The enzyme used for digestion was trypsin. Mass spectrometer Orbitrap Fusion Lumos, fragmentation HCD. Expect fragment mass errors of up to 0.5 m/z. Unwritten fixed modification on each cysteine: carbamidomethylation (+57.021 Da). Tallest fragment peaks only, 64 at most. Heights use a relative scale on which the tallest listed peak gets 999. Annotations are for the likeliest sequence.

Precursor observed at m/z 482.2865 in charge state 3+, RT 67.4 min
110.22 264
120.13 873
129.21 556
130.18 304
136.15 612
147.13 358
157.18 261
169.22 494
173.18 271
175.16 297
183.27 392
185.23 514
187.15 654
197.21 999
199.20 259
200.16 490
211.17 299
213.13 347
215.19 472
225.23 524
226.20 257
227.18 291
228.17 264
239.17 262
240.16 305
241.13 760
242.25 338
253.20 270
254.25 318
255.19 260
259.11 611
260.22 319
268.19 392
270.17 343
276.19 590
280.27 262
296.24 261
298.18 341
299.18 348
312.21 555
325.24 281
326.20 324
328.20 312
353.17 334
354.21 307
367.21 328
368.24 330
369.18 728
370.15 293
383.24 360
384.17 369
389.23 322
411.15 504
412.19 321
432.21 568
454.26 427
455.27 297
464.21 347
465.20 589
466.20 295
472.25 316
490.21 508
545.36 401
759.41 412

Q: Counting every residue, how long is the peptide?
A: Number of residues: 13.

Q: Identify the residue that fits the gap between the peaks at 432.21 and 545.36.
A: Taking the difference yields 113.15, in agreement with leucine or isoleucine (L/I), residue mass 113.08.

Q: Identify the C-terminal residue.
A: The residue is lysine (K).

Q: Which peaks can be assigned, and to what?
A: 147.13 = y1, 432.21 = y4, 545.36 = y5, 759.41 = y7, 276.19 = b2, 389.23 = b3, 490.21 = b4, 120.13 = imm(F)

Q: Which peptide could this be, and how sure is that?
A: FQLTPVDVITAIK
Posterior probability: 99%